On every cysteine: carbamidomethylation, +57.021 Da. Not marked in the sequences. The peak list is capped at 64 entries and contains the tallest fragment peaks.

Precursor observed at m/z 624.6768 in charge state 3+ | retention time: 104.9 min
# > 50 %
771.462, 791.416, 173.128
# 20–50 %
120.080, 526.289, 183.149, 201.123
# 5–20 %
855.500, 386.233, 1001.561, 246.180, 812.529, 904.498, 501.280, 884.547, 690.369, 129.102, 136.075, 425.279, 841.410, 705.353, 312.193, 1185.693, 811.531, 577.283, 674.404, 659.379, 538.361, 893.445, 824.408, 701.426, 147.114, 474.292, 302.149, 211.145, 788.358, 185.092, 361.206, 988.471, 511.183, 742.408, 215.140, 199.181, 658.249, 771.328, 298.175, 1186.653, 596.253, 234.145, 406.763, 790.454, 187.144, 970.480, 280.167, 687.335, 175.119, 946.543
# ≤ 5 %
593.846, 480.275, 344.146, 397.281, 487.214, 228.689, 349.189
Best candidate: SIISGDNPGFIPSILDVK [0.99]
Mods: none
Chemical formula: C85H138N20O27
Share of listed intensity explained: 49%
Backbone bonds with an ion: 10 of 17
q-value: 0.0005
Source protein: Cysteine synthase (KIW84_032860, A0A9D5B2F3)
Position in protein: 279-296
Organism: Pisum sativum
Peak annotations: 147.114 [y1 +K], 246.180 [y2 +V], 361.206 [y3 +D], 474.292 [y4 +L], 674.404 [y6 +SI], 771.462 [y7 +P], 386.233 [y7^2], 884.547 [y8 +I], 1185.693 [y11 +PGF], 201.123 [b2 +SI], 687.335 [b7], 841.410 [b9 +PG], 988.471 [b10 +F], 129.102 [y1-18], 970.480 [b10-18], 173.128 [a2], 185.092 [PS internal], 280.167 [IPS-18 internal], 298.175 [IPS internal], 302.149 [PGF internal], 526.289 [PSILD internal], 120.080 [imm F]
Further peaks fit a co-eluting peptide: LPTIIYATPITLDDLSK/3 at m/z 625.36, with 211.145 [b2], 234.145 [y2], 312.193 [b3], 425.279 [b4], 538.361 [b5], 577.283 [y5], 690.369 [y6], 701.426 [b6], 791.416 [y7], 904.498 [y8]

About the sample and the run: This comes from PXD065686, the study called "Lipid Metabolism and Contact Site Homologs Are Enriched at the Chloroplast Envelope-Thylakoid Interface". This one is from Lathyrus oleraceus. Conditions of this sample: material: chloroplast membrane fraction; extract: sucrose gradient membrane fraction, in-gel tryptic digest. Digestion enzyme: trypsin. Analysis was carried out on Orbitrap Eclipse.